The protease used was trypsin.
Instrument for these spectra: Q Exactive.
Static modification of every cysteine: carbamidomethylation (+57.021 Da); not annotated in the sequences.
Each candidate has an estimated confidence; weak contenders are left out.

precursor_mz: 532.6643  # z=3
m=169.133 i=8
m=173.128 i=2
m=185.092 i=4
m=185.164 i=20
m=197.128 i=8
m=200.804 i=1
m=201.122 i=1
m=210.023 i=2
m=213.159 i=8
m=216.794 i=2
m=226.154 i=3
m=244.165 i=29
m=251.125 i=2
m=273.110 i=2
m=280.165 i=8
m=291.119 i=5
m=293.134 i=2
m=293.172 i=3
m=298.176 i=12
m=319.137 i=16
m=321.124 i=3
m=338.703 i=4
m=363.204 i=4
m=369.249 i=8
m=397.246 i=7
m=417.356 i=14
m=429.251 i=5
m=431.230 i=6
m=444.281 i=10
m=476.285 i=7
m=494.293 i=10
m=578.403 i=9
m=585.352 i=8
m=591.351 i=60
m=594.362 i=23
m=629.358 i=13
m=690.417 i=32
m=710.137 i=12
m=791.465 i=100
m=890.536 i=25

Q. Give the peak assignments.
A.
y7+: 791.465
y5+: 591.351
y6+: 690.417
y2+: 244.165
y8+: 890.536
y11++: 594.362
a2+: 185.164
internal PSI: 298.176
internal PVPSI: 494.293
y4+: 444.281
internal VP-CO: 169.133
y11-H2O++: 585.352
b2+: 213.159
internal VP: 197.128
internal PSI-H2O: 280.165
internal VPSI: 397.246
internal PS: 185.092
y2-H2O+: 226.154
internal SI-CO: 173.128
internal SI: 201.122

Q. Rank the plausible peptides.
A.
1) LVPVPSIVTVFTVPK (0.99)

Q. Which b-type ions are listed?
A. b2.